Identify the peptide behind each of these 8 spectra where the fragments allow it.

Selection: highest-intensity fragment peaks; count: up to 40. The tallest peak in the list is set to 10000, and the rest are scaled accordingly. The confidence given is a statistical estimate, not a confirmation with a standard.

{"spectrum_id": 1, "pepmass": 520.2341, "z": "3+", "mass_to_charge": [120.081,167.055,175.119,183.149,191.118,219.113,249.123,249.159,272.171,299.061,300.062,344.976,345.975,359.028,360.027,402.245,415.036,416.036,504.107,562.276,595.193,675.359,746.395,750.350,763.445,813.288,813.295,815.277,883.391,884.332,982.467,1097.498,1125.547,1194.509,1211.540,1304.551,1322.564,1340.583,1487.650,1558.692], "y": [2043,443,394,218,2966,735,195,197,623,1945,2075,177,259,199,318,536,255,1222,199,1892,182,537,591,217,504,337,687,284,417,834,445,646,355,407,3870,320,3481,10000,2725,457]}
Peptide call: AFENDVDALC[Carbamidomethyl]NLR with a sodium ion in place of a proton (+21.982 Da); the site is not settled [high, 90%]
Protein's organism: Homo sapiens
Matched peaks:
mz,ion
120.08,Imm-F
175.12,y1
191.12,a2
219.11,b2
402.25,y3
562.28,y4
675.36,y5
746.40,y6
813.30,b7
883.39,y7
884.33,b8
982.47,y8
1097.50,y9
1194.51,y10-NH3
1211.54,y10
1322.56,y11-H2O
1340.58,y11
1487.65,y12
1558.69,precursor

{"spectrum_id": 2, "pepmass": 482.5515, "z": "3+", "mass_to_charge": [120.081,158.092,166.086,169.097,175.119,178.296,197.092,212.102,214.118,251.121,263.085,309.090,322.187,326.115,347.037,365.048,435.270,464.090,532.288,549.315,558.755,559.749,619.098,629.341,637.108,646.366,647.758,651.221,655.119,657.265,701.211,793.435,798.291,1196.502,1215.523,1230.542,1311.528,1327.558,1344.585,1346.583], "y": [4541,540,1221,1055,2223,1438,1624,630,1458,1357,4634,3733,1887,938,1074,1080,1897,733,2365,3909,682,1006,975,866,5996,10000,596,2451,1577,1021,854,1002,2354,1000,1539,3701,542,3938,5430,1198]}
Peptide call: VNNADDFPNLFR with an aluminium ion in place of three protons (+23.958 Da) (unlocalised) [high, 90%]
Protein's organism: Homo sapiens
Matched peaks:
mz,ion
120.08,Imm-F
158.09,y1-NH3
175.12,y1
197.09,b2-NH3
212.10,internal-PN
214.12,b2
322.19,y2
435.27,y3
532.29,y4-NH3
549.32,y4
559.75,y9(2+)
629.34,y5-NH3
646.37,y5
793.44,y6

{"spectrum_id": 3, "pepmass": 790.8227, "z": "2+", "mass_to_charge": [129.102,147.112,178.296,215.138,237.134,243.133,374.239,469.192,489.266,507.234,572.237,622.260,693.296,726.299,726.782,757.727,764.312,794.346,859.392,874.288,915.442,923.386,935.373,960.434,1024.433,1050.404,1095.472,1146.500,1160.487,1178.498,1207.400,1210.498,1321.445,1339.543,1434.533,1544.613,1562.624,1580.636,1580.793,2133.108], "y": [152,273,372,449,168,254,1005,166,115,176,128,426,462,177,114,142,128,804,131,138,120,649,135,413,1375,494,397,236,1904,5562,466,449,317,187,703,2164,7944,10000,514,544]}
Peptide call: unidentified

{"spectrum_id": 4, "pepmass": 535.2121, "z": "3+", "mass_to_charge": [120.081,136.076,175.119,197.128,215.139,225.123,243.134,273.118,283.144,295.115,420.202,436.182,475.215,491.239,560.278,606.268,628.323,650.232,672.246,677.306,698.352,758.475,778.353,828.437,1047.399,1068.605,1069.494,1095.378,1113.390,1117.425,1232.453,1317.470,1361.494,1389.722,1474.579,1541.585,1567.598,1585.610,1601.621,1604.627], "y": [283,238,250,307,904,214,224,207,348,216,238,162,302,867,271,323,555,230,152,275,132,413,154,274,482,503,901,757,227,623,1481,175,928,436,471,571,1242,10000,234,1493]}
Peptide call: ELEDATETADAMNR, carrying a calcium ion in place of two protons (+37.947 Da) at an undetermined site [high, 90%]
Protein's organism: Homo sapiens
Matched peaks:
mz,ion
175.12,y1
215.14,a2
225.12,b2-H2O
243.13,b2
420.20,y3
491.24,y4
606.27,y5
672.25,y12-H2O(2+)
677.31,y6
778.35,y7
1095.38,b10-H2O
1113.39,b10
1117.43,y10
1232.45,y11
1361.49,y12
1474.58,y13

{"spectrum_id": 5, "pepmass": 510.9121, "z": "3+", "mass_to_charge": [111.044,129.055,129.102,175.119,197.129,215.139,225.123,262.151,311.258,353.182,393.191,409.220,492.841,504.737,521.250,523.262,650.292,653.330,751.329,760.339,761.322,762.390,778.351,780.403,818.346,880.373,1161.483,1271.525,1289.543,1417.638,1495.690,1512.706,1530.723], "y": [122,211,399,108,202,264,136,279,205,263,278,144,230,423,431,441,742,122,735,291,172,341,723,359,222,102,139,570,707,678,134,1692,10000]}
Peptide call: LKQVEDEKNSFR with a calcium ion in place of two protons (+37.947 Da) (unlocalised) [high, 90%]
Protein's organism: Homo sapiens
Matched peaks:
mz,ion
175.12,y1
409.22,y3
504.74,b8(2+)
523.26,y4
751.33,b6
762.39,y6-H2O
780.40,y6
880.37,b7
1161.48,y9
1271.53,y10-H2O
1289.54,y10
1417.64,y11
1530.72,precursor

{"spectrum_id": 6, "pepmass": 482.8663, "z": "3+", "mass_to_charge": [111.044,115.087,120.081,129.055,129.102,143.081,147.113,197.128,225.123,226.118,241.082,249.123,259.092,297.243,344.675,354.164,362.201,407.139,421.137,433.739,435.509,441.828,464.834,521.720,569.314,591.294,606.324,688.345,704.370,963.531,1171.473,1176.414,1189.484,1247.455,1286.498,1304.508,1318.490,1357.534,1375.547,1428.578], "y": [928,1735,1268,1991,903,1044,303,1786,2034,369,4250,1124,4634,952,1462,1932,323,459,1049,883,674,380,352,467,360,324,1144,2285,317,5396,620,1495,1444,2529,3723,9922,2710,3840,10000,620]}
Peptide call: AADETWEPFASGK with a calcium ion in place of two protons (+37.947 Da) (unlocalised) [high, 90%]
Protein's organism: Bos taurus
Matched peaks:
mz,ion
115.09,a2
120.08,Imm-F
129.10,y1-H2O
143.08,b2
147.11,y1
362.20,y4
435.51,y11(3+)
606.32,y6
1171.47,y10-H2O
1189.48,y10
1286.50,y11-H2O
1304.51,y11
1357.53,y12-H2O
1375.55,y12

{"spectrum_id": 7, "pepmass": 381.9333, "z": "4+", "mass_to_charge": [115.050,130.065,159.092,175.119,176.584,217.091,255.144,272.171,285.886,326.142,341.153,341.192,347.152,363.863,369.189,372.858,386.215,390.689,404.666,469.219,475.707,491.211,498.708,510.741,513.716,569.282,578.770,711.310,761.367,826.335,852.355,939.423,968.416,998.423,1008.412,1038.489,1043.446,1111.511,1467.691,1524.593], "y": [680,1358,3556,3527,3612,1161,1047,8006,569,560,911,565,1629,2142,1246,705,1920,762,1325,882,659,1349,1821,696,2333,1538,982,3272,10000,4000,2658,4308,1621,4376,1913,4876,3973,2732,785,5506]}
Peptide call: GGSWVVIDSSINPR with a calcium ion in place of two protons (+37.947 Da) (unlocalised) [high, 90%]
Protein's organism: Homo sapiens
Matched peaks:
mz,ion
115.05,b2
159.09,Imm-W
175.12,y1
255.14,y2-NH3
272.17,y2
369.19,y3-NH3
386.22,y3
404.67,y7-H2O(2+)
469.22,b5-H2O
510.74,y9-H2O(2+)
569.28,y10(2+)
826.34,y7
852.36,b8
939.42,y8
1008.41,b10-H2O
1038.49,y9
1467.69,y13

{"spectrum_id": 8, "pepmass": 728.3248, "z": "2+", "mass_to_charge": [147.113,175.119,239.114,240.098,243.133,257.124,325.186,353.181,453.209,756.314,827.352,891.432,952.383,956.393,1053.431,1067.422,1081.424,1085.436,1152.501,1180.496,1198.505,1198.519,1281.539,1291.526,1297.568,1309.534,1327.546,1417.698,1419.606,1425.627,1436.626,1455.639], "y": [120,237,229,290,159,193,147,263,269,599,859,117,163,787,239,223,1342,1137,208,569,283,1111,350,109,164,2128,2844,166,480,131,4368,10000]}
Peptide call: SAVGHEYVAEVEK plus a calcium ion in place of two protons (+37.947 Da), site not determined [high, 90%]
Protein's organism: Homo sapiens
Matched peaks:
mz,ion
147.11,y1
952.38,b9
1053.43,a10
1081.42,b10
1152.50,a11
1180.50,b11
1198.51,y10
1281.54,a12
1291.53,b12-H2O
1297.57,y11
1309.53,b12
1455.64,precursor
Probable co-eluting peptide: QQIEEATSDYDR/2 at m/z 727.82, with y1 175.12, b2 257.12, y3 453.21, y6 756.31, y7 827.35, y8 956.39, y9 1085.44, y10 1198.52

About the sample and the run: Derived from Homo sapiens. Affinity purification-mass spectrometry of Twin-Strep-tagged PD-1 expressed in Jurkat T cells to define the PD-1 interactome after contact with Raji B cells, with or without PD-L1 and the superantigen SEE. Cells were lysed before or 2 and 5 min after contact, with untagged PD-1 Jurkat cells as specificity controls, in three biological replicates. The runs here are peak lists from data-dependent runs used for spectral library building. Cleavage enzyme: trypsin. The instrument was Orbitrap Fusion Lumos. These are deconvoluted peaks, so an ion of higher charge, the precursor included, can appear at its 1+ m/z.